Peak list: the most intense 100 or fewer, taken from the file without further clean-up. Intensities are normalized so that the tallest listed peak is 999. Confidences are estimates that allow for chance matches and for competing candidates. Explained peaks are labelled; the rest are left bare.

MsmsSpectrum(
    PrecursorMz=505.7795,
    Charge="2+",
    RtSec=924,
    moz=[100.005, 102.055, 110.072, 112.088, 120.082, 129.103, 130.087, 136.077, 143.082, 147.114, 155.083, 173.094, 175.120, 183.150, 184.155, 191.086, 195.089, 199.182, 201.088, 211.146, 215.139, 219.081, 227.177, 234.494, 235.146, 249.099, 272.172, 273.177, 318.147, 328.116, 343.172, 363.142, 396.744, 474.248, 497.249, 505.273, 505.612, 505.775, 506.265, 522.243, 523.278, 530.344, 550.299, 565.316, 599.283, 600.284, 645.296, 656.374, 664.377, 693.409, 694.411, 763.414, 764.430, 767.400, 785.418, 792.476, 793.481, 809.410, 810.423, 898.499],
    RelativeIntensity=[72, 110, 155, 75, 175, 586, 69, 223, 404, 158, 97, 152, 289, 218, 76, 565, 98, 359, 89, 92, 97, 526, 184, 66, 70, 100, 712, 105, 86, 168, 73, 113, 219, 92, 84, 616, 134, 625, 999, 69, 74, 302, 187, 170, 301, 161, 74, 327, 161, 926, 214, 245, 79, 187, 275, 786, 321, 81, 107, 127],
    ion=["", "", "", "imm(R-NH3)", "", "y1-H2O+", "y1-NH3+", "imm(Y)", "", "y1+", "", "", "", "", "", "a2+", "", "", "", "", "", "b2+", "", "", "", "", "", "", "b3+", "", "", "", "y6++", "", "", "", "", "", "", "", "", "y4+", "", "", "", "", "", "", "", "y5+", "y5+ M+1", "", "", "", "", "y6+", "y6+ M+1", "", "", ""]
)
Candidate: SMVYNLRK (90%)
Modifications: none | Chemical formula: C44H75N13O12S | Calculated monoisotopic mass: 1009.5379 Da | Intensity explained: 35% | Cleavages seen: 4 of 7 | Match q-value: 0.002 | From protein: Chemotaxis protein (C3Y92_15715, A0A4P6HT41) | Neutral mass: 1009.544 Da

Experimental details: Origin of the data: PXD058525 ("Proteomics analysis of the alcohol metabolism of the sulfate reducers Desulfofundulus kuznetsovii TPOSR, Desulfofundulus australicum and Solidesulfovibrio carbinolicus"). The sample: material: cells; genotype: wild type; treatment: electron donor: methanol; dose: 20 mM; medium: sulfate basal medium with cobalt and vitamin B12; time: mid-exponential phase. The proteins were cleaved with trypsin. Measured on Orbitrap Exploris 480 (HCD).